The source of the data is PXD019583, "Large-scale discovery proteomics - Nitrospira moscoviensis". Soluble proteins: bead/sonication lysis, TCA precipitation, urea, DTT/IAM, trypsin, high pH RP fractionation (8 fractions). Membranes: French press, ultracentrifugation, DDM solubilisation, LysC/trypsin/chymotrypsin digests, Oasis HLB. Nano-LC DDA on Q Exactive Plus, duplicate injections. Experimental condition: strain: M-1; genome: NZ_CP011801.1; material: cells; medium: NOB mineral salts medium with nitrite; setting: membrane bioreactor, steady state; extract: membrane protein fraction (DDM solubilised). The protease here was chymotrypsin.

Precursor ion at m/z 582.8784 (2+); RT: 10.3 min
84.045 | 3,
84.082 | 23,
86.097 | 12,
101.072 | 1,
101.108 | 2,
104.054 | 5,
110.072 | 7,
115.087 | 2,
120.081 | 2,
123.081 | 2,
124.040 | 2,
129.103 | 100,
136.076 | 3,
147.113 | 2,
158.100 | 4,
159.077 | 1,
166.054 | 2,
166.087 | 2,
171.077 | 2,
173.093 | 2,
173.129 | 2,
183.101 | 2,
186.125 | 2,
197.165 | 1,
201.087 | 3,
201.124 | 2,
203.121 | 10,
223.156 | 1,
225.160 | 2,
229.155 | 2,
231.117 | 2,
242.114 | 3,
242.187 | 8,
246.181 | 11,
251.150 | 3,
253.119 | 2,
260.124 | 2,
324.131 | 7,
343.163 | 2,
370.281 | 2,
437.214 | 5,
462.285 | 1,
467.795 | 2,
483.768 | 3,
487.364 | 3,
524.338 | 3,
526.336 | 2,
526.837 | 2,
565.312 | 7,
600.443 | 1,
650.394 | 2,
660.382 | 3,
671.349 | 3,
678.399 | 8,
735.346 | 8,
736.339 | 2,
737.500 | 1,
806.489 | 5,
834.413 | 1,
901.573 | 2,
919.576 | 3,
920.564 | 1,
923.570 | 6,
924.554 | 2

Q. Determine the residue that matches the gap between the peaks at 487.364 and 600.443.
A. The residue matching the gap of 113.079 is leucine or isoleucine (L/I), residue mass 113.084.

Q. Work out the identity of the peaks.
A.
* 246.181 = y2
* 487.364 = y4
* 600.443 = y5
* 737.500 = y6
* 923.570 = y8
* 462.285 = y8²⁺
* 526.336 = y9²⁺
* 242.187 = b2
* 565.312 = b5
* 678.399 = b6
* 806.489 = b7
* 919.576 = b8
* 524.338 = b9²⁺
* 229.155 = y2-NH3
* 225.160 = b2-NH3
* 660.382 = b6-H2O
* 901.573 = b8-H2O
* 650.394 = a6
* 324.131 = int. GEH
* 370.281 = int. KIK
* 437.214 = int. GEHI
* 84.045 = imm. E-H2O
* 84.082 = imm. K-NH3
* 86.097 = imm. L/I
* 101.108 = imm. K
* 110.072 = imm. H
* 526.837 = y9²⁺ iso1

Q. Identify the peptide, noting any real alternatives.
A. LKGEHIKIKV
P(correct): 99%